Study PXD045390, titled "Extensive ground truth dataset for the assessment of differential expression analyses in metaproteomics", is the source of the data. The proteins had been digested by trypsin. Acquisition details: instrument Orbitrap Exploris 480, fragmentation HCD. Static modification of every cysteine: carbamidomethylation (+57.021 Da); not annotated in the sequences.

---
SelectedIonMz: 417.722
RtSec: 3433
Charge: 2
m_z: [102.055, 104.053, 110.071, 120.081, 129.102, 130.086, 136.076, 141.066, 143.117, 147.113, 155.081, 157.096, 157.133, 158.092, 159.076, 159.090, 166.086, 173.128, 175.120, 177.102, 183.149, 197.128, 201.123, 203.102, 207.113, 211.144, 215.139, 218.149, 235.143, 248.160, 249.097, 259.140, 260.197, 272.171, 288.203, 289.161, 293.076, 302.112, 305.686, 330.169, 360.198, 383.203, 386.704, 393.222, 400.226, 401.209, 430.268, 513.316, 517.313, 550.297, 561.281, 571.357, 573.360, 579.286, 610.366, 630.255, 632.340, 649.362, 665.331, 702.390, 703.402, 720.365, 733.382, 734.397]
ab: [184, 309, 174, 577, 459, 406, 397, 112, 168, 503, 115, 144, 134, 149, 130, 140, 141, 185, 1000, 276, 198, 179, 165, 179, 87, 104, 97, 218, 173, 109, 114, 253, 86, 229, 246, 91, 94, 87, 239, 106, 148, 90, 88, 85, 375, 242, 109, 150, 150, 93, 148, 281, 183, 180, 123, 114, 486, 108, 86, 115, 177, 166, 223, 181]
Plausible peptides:
1. TTDWLAK: confident
Formula: C38H59N9O12; Monoisotopic mass: 833.4283 Da; Cleavages seen: 5 of 6; Measured neutral mass: 833.429 Da; Stretches of unproven order: W4-L5
Explained peaks: y1 = 147.113, y5 = 632.340, y1-18 = 129.102, y1-17 = 130.086, y6 = 733.382, y2 = 218.149, b2 = 203.102, y2-17 = 201.123, y4 = 517.313, imm W = 159.090